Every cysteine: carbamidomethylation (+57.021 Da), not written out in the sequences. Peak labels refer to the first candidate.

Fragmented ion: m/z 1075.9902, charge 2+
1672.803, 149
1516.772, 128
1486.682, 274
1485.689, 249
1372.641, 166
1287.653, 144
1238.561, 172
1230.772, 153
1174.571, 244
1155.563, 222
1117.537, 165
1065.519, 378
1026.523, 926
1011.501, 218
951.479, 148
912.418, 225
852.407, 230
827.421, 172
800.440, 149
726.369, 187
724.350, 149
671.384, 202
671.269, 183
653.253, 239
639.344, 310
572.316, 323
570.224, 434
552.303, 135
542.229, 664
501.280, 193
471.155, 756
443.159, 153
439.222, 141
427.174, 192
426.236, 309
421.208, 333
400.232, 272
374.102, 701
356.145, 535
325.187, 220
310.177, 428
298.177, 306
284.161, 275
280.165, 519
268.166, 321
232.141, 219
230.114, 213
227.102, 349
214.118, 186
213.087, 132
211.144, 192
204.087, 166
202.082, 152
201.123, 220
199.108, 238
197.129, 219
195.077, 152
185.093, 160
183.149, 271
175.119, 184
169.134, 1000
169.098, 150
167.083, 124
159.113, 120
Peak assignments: y2 (310.18); y3 (439.22); y4 (552.30); y5 (639.34); y6 (726.37); y7 (827.42); y3-H2O (421.21); b3-NH3 (374.10); b4-NH3 (471.16); b5-NH3 (570.22); b6-NH3 (671.27); b8-NH3 (912.42); int PVT-H2O (280.17); int PVT (298.18); int PVTQ (426.24)
Plausible peptides:
1. QM[+15.9949]DPVTQLYTMTSSLEYK (90%)
Mods: oxidation on M2
Molecular formula: C93H147N21O33S2
Monoisotopic mass: 2149.9912 Da
Explained intensity: 29%
Cleavages seen: 6 of 17
From protein: CD166 antigen (ALCAM, A0ABI7X3W5)
Stretches of unproven order: Q1-M11, Y17-K18

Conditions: The sample material stems from Felis catus. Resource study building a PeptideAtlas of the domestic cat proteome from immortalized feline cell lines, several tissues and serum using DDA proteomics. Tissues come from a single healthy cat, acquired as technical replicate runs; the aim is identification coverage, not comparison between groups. Sample details: material: brain tissue; health: healthy. Enzyme: trypsin. Instrument = Q Exactive HF; fragmentation = HCD.